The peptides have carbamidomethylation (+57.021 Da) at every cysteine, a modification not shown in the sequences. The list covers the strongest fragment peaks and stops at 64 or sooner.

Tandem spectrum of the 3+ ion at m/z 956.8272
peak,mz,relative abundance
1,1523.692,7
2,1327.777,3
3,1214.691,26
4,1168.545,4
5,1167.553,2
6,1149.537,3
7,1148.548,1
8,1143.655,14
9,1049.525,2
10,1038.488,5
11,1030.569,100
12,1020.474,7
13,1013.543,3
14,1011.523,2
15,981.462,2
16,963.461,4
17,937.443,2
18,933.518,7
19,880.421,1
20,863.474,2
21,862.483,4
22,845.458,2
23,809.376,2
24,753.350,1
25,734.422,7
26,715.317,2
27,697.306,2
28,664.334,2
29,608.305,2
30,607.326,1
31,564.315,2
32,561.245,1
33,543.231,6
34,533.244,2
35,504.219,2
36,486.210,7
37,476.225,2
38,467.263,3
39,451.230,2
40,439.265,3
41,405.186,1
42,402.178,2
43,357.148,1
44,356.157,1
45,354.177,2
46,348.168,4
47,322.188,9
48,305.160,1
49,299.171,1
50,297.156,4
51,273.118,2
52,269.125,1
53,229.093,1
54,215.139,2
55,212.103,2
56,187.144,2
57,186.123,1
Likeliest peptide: GGGGFGAGPGPGGLQSGQTIALPAQGLIEFR as its M+1 isotope
Estimated confidence: low, 45%
Runners-up: GGGGFGAGPGPGGLQSGQ(deam)TIALPAQGLIEFR - very low, 25%; GGGGFGAGPGPGGLQ(deam)SGQTIALPAQGLIEFR - very low, 20%
Species: Homo sapiens; Observed mass: 2867.460 Da (M+1 peak)
Matched peaks under the best match:
int(TI-CO)	187.144
int(GPG)	212.103
int(TI)	215.139
b4	229.093
int(GPGG)	269.125
int(QSG)	273.118
int(PAQ)	297.156
int(GLQ)	299.171
y2-NH3	305.160
y2	322.188
int(PAQG)	354.177
y3	451.230
y8(2+)	467.263
a7	476.225
b7-H2O	486.210
b7	504.219
a8	533.244
b8-H2O	543.231
b8	561.245
y4	564.315
b10-H2O	697.306
b10	715.317
y6	734.422
y7-NH3	845.458
y7	862.483
y8	933.518
y9-NH3	1013.543
y9	1030.569
y10	1143.655
b15-H2O	1149.537
b15	1167.553
y11	1214.691
y12	1327.777
b19-NH3	1523.692

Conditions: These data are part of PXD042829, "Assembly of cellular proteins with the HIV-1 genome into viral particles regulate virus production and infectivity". Sample source (organism): Homo sapiens. Recorded for this sample: strain: Jurkat Flp-In T-REx; material: GFP-trap immunoprecipitate from cell lysate. Proteins were proteolysed with trypsin. Measured on Q Exactive. Where isotope peaks gave a fragment's charge, it was converted to its singly charged m/z.